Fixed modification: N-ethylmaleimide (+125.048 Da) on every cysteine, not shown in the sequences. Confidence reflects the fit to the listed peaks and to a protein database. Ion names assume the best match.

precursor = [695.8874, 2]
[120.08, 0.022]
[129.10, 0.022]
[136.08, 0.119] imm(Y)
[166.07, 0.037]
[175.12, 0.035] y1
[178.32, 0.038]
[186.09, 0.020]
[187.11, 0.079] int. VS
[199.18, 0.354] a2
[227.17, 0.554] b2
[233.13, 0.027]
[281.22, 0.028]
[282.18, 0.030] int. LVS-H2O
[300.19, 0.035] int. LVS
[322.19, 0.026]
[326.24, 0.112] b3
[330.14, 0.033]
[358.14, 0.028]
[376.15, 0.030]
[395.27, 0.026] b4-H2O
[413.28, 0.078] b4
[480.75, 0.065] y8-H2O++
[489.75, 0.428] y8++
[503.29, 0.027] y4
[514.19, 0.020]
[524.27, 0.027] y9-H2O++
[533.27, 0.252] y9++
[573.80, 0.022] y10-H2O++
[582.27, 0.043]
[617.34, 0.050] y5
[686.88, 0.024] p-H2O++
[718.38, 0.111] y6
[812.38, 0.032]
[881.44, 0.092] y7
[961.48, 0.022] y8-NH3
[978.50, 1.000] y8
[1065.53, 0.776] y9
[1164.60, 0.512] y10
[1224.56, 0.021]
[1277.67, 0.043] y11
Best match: ILVSPYTNTNIR (99%)
Formula: C62H103N17O19
Calculated mass: 1389.7616 Da
Bond coverage: 9 of 11
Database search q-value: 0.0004
Order not shown by the fragments: T9-I11

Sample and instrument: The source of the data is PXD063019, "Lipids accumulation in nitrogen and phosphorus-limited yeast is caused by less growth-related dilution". The study covers Yarrowia lipolytica and Rhodotorula toruloides. The sample: strain: IFO0880; material: cells; method: label-free data-dependent acquisition, Orbitrap Fusion Lumos. Proteins were proteolysed with trypsin. For these spectra the fragmentation method was HCD.